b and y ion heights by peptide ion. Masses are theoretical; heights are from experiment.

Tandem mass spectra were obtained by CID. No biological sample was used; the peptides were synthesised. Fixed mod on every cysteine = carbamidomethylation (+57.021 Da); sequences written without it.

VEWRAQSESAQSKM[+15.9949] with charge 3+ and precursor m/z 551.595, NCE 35
166.053   0.027 (y1) / 191.094   0.001 (y3 2+) /
229.118   0.178 (b2) / 255.123   0.013 (y4 2+) /
286.153   0.008 (b4 2+) / 290.642   0.018 (y5 2+) /
294.148   0.021 (y2) / 321.672   0.003 (b5 2+) /
334.158   0.041 (y6 2+) / 381.180   0.133 (y3) /
385.701   0.056 (b6 2+) / 398.679   0.019 (y7 2+) /
415.198   0.025 (b3) / 429.217   0.037 (b7 2+) /
442.195   0.054 (y8 2+) / 493.738   0.137 (b8 2+) /
506.224   0.025 (y9 2+) / 509.239   0.220 (y4) /
537.254   0.066 (b9 2+) / 571.299   0.035 (b4) /
572.773   0.074 (b10 2+) / 580.276   0.128 (y5) /
619.793   0.067 (y11 2+) / 636.802   0.080 (b11 2+) /
642.336   0.029 (b5) / 667.308   0.271 (y6) /
680.318   0.079 (b12 2+) / 712.833   1.000 (y12 2+) /
744.365   0.341 (b13 2+) / 770.394   0.084 (b6) /
777.354   0.190 (y13 2+) / 796.351   0.034 (y7) /
857.426   0.032 (b7) / 883.383   0.073 (y8) /
986.469   0.051 (b8) / 1011.441   0.001 (y9) /
1073.501   0.015 (b9) / 1082.478   0.001 (y10) /
1144.538   0.014 (b10) / 1272.597   0.009 (b11) /
1359.629   0.008 (b12)

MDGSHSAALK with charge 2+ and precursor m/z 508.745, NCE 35
147.113   0.038 (y1) / 245.155   0.014 (y5 2+) /
247.075   0.057 (b2) / 260.197   0.033 (y2) /
264.597   0.009 (b5 2+) / 304.096   0.027 (b3) /
313.685   0.078 (y6 2+) / 331.234   0.083 (y3) /
343.632   0.014 (b7 2+) / 357.201   0.043 (y7 2+) /
379.150   0.026 (b8 2+) / 385.711   1.000 (y8 2+) /
391.128   0.057 (b4) / 402.271   0.132 (y4) /
435.692   0.060 (b9 2+) / 443.225   0.236 (y9 2+) /
489.303   0.152 (y5) / 528.187   0.024 (b5) /
615.219   0.099 (b6) / 626.362   0.119 (y6) /
686.256   0.039 (b7) / 713.394   0.060 (y7) /
757.293   0.074 (b8) / 770.416   0.209 (y8) /
870.377   0.233 (b9) / 885.442   0.134 (y9)

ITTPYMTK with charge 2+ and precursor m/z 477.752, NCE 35
147.113   0.011 (y1) / 215.139   0.421 (b2) /
248.160   0.031 (y2) / 316.187   0.018 (b3) /
320.162   0.012 (y5 2+) / 370.686   0.120 (y6 2+) /
379.201   0.028 (y3) / 413.239   0.050 (b4) /
421.210   0.024 (y7 2+) / 542.264   0.015 (y4) /
576.303   0.026 (b5) / 639.317   0.351 (y5) /
707.343   0.047 (b6) / 740.365   1.000 (y6) /
808.391   0.021 (b7) / 841.412   0.078 (y7)

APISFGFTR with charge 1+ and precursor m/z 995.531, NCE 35
276.167   0.004 (y2) / 282.181   0.020 (b3) /
369.213   0.115 (b4) / 423.235   0.085 (y3) /
480.257   0.316 (y4) / 516.282   0.144 (b5) /
573.303   0.180 (b6) / 627.325   0.568 (y5) /
714.357   1.000 (y6) / 720.372   0.361 (b7) /
821.419   0.298 (b8) / 827.441   0.566 (y7) /
924.494   0.201 (y8)

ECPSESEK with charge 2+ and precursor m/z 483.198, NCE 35
147.113   0.013 (y1) / 276.155   0.013 (y2) /
290.081   0.057 (b2) / 290.135   0.057 (y5 2+) /
338.661   0.184 (y6 2+) / 363.187   0.088 (y3) /
387.133   0.020 (b3) / 474.165   1.000 (b4) /
492.230   0.036 (y4) / 579.262   0.021 (y5) /
603.208   0.018 (b5) / 676.315   0.294 (y6) /
690.240   0.009 (b6) / 819.283   0.015 (b7) /
836.345   0.004 (y7)

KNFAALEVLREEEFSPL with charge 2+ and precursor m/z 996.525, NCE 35
316.187   0.028 (y3) / 390.214   0.006 (b3) /
437.245   0.001 (b8 2+) / 461.251   0.009 (b4) /
463.255   0.005 (y4) / 532.288   0.021 (b5) /
560.288   0.001 (y9 2+) / 571.838   0.007 (b10 2+) /
592.298   0.008 (y5) / 636.359   0.008 (b11 2+) /
645.372   0.032 (b6) / 674.343   0.003 (y11 2+) /
700.880   0.031 (b12 2+) / 721.340   0.007 (y6) /
765.402   0.106 (b13 2+) / 774.414   0.045 (b7) /
801.922   0.002 (y14 2+) / 838.936   0.349 (b14 2+) /
850.383   0.014 (y7) / 873.483   0.272 (b8) /
875.457   0.009 (y15 2+) / 882.452   1.000 (b15 2+) /
930.978   0.106 (b16 2+) / 932.478   0.010 (y16 2+) /
986.567   0.034 (b9) / 1006.484   0.096 (y8) /
1119.568   0.100 (y9) / 1142.668   0.068 (b10) /
1218.636   0.085 (y10) / 1271.711   0.043 (b11) /
1347.679   0.086 (y11) / 1400.753   0.095 (b12) /
1460.763   0.061 (y12) / 1529.796   0.077 (b13) /
1531.800   0.049 (y13) / 1602.837   0.024 (y14) /
1676.864   0.097 (b14) / 1749.906   0.024 (y15) /
1763.896   0.117 (b15) / 1863.949   0.019 (y16)

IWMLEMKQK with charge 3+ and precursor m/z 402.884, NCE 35
138.089   0.001 (y2 2+) / 147.113   0.013 (y1) /
202.137   0.003 (y3 2+) / 267.657   0.181 (y4 2+) /
275.171   0.015 (y2) / 300.171   0.237 (b2) /
332.178   0.011 (y5 2+) / 388.720   0.085 (y6 2+) /
403.266   0.001 (y3) / 431.211   0.022 (b3) /
454.241   1.000 (y7 2+) / 530.770   0.076 (b8 2+) /
534.307   0.024 (y4) / 544.295   0.014 (b4) /
547.280   0.896 (y8 2+) / 663.349   0.038 (y5) /
673.338   0.031 (b5) / 776.433   0.033 (y6) /
804.378   0.002 (b6) / 907.474   0.003 (y7) /
932.473   0.002 (b7)

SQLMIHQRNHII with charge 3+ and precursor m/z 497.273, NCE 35
216.098   0.105 (b2) / 245.186   0.009 (y2) /
329.182   0.031 (b3) / 382.245   0.006 (y3) /
390.727   0.012 (y6 2+) / 419.716   0.006 (b7 2+) /
459.257   0.068 (y7 2+) / 460.222   0.023 (b4) /
515.799   0.073 (y8 2+) / 554.788   0.004 (b9 2+) /
573.307   0.017 (b5) / 581.319   0.248 (y9 2+) /
623.317   0.231 (b10 2+) / 637.861   1.000 (y10 2+) /
652.389   0.005 (y5) / 679.859   0.096 (b11 2+) /
701.890   0.012 (y11 2+) / 710.365   0.005 (b6) /
780.448   0.006 (y6) / 838.424   0.002 (b7) /
917.506   0.001 (y7) / 994.525   0.001 (b8) /
1030.590   0.001 (y8)